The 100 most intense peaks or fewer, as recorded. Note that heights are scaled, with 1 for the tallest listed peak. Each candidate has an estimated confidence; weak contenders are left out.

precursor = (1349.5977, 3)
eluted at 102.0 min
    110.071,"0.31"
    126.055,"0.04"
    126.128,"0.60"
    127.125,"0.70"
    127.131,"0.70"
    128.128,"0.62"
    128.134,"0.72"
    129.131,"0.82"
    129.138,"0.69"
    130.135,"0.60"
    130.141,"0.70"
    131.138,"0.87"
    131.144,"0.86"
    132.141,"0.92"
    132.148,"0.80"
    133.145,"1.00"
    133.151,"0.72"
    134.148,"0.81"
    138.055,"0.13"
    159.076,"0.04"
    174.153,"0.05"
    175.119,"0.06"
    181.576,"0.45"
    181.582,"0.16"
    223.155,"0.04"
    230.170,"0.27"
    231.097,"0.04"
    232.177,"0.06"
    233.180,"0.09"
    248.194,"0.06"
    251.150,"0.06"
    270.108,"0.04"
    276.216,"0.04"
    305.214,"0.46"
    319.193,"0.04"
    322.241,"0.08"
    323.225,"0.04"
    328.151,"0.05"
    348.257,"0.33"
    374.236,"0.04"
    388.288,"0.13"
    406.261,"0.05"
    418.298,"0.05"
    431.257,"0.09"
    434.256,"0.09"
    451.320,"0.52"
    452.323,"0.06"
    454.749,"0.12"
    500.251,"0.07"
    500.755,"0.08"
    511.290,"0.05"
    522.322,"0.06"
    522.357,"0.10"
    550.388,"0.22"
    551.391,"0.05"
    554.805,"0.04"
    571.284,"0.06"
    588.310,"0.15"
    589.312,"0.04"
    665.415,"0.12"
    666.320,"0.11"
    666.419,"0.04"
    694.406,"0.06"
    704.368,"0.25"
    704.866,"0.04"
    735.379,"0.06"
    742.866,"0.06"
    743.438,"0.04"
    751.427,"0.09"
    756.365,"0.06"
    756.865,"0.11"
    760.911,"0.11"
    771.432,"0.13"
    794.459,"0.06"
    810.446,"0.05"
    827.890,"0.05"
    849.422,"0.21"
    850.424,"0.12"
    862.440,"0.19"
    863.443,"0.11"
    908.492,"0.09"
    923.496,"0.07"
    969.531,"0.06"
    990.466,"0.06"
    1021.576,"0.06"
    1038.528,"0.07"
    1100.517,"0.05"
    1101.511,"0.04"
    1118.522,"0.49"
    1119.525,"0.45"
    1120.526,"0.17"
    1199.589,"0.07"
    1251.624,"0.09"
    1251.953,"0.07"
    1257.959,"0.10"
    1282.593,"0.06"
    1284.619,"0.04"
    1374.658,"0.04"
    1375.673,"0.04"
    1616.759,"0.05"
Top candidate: not identified

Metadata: The biological source of the sample is Mus musculus. The sample: material: bone marrow-derived macrophages. The protein sample was treated with trypsin for digestion. Tandem mass spectra were obtained on Orbitrap Eclipse by means of HCD fragmentation.